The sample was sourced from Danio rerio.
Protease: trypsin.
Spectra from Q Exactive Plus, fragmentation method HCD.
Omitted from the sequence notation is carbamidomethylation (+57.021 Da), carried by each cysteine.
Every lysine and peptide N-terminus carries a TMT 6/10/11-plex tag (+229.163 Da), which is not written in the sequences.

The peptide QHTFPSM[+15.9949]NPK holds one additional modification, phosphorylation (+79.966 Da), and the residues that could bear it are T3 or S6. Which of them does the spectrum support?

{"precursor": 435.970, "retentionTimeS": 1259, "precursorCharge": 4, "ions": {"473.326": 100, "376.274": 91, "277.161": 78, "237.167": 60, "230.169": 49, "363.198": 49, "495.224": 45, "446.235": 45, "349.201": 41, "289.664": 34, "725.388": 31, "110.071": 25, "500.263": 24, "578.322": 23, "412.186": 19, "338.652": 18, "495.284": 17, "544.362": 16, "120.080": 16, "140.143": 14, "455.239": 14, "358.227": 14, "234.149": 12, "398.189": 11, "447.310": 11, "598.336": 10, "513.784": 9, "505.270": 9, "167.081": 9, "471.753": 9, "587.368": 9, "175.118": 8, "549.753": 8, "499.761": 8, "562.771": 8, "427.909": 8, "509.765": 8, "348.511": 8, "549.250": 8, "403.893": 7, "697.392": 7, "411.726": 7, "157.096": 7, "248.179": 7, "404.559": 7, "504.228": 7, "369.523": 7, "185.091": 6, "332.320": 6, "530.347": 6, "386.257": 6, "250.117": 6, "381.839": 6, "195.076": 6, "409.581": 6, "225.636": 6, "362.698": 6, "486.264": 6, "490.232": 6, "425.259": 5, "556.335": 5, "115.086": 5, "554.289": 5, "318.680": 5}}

Modification site T3, peptide QHT[+79.9663]FPSM[+15.9949]NPK. It is T3, and not S6, that fits b3²⁺ at 338.652 and b4²⁺ at 412.186.

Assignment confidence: 99%
Assigned peaks: imm(H) = 110.07, imm(F) = 120.08, internal PS-CO = 157.10, internal PS-H2O = 167.08, internal PS = 185.09, tag ion = 230.17, y2²⁺ = 237.17, b3-H3PO4²⁺ = 289.66, b3²⁺ = 338.65, b1 = 358.23, b4-H3PO4²⁺ = 363.20, y1 = 376.27, b5-H3PO4²⁺ = 411.73, b4²⁺ = 412.19, b6-H3PO4²⁺ = 455.24, y2 = 473.33, b6-H2O²⁺ = 495.22, b2 = 495.28, b6²⁺ = 504.23, b3-H3PO4 = 578.32, y3 = 587.37, b4-H3PO4 = 725.39